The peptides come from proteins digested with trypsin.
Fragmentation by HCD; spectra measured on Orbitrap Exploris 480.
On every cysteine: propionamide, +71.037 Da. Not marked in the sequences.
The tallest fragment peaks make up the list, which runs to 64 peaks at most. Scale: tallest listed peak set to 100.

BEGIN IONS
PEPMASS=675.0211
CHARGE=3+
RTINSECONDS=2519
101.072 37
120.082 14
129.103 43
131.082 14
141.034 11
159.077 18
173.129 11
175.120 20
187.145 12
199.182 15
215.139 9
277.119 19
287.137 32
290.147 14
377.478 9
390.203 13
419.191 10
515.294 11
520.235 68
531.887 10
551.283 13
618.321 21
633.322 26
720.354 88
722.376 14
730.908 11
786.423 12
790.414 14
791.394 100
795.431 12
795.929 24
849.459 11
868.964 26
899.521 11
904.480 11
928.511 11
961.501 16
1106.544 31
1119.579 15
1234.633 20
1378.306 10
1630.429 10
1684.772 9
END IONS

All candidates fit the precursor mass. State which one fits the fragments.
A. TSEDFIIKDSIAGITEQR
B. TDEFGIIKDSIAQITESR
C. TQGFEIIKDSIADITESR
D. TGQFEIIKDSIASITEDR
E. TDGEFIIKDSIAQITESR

It's D: TGQFEIIKDSIASITEDR. How many b and y ions match? 2 for A, 5 for B, 12 for C, 17 for D and 5 for E.

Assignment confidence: very strong
Peak annotations: 101.07 = immonium Q; 120.08 = immonium F; 131.08 = a2; 159.08 = b2; 175.12 = y1; 187.15 = internal IT-28; 215.14 = internal IT; 277.12 = internal FE; 287.14 = b3; 290.15 = y2; 390.20 = internal FEI; 419.19 = y3; 520.24 = y4; 551.28 = b10-18(2+); 633.32 = y5; 720.35 = y6; 730.91 = y13(2+); 786.42 = y14-18(2+); 791.39 = y7; 795.43 = y14(2+); 868.96 = y15(2+); 904.48 = y8; 961.50 = y17(2+); 1106.54 = y10; 1119.58 = b10; 1234.63 = y11